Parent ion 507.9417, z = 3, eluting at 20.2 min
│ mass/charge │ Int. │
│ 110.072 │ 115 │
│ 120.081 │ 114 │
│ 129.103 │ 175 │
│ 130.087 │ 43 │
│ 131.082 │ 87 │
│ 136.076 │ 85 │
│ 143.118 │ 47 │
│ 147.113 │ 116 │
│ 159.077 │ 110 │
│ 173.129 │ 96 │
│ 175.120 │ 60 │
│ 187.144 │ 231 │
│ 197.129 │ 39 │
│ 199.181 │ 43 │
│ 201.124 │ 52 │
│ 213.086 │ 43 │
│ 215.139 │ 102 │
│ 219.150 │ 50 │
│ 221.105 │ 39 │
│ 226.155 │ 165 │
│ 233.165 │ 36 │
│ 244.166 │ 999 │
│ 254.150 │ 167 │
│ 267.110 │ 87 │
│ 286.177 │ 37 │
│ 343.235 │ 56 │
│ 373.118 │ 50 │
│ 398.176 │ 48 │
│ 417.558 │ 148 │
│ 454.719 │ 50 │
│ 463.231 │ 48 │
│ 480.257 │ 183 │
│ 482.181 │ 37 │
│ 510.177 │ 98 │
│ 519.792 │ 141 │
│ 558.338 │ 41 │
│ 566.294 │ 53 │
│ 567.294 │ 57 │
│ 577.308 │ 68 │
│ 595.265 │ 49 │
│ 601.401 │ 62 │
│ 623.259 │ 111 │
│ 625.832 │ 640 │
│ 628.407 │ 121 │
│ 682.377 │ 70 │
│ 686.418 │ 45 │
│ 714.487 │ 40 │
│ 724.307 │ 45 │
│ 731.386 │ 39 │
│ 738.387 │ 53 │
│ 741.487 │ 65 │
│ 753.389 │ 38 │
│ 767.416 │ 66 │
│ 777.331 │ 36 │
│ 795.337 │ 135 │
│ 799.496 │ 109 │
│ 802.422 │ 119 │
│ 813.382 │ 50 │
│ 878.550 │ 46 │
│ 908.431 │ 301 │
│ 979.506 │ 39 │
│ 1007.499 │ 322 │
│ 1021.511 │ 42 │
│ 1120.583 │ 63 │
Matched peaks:
ion	m/z
y1 +K	147.113
y2 +P	244.166
y3 +V	343.235
y6 +TAL	628.407
y7 +I	741.487
y8 +H	878.550
y9^2 +C[+57.0215]	519.792
y10^2 +D	577.308
y11^2 +P	625.832
y11^3	417.558
y12^2 +L	682.377
b2 +AS	159.077
y1-H2O	129.103
y1-NH3	130.087
y2-H2O	226.155
b3-H2O	254.150
a2	131.082
int(SL-CO)	173.129
int(IT-CO)	187.144
int(VP)	197.129
int(SL)	201.124
int(PD)	213.086
int(IT)	215.139
int(ITA)	286.177
int(PDC[+57.0215])	373.118
int(PDC[+57.0215]H)	510.177
int(PDC[+57.0215]HI)	623.259
int(PDC[+57.0215]HIT)	724.307
Imm-H	110.072
Candidates:
1) ASLPDC[+57.0215]HITALVPK (secure, 99%)
Mods: carbamidomethylation on C6
Formula: C67H112N18O20S
Error: +0.8 ppm
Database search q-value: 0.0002
Protein: ADP-heptose--LPS heptosyltransferase II, putative (VC_0223, Q9KVC3)
Location: 27-40

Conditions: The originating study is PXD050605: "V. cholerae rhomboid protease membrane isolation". Source organism: Vibrio cholerae O1 biovar El Tor str. N16961. The sample: strain: N16961; material: membrane fraction; fraction: gel band 10. enzyme=trypsin. For these measurements the instrument was Orbitrap Fusion Lumos.